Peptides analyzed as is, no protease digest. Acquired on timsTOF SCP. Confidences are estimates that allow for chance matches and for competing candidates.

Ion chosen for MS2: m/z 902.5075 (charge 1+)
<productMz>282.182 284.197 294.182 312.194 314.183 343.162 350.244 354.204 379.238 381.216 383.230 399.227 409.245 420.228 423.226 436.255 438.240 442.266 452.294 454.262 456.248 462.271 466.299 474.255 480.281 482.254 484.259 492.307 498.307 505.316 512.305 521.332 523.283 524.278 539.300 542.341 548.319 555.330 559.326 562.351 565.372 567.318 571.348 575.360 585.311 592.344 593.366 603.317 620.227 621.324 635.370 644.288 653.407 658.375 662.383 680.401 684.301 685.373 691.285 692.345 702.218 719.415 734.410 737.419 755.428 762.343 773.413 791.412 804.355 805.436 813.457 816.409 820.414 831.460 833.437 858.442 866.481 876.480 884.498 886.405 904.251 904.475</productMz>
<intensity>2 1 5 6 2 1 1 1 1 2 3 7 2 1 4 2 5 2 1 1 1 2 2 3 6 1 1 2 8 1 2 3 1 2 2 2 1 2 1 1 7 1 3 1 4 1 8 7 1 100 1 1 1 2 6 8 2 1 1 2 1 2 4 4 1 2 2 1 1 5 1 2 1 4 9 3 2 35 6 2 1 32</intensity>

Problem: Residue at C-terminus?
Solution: F = phenylalanine.

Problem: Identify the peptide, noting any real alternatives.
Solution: APIPTLSGF (confidence 99%)

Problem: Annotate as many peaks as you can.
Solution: {"b3": 282.182, "int. IPT-H2O": 294.182, "int. IPT": 312.194, "b4": 379.238, "int. PTLS": 399.227, "int. PIPT": 409.245, "y4": 423.226, "a5": 452.294, "int. PTLSG": 456.248, "b5-H2O": 462.271, "b5": 480.281, "y5": 524.278, "a6": 565.372, "b6-H2O": 575.360, "b6": 593.366, "y6-H2O": 603.317, "y6": 621.324, "b7-H2O": 662.383, "b7": 680.401, "b8-H2O": 719.415, "y7": 734.410, "b8": 737.419, "y8-H2O": 813.457, "y8": 831.460, "p-H2O": 884.498}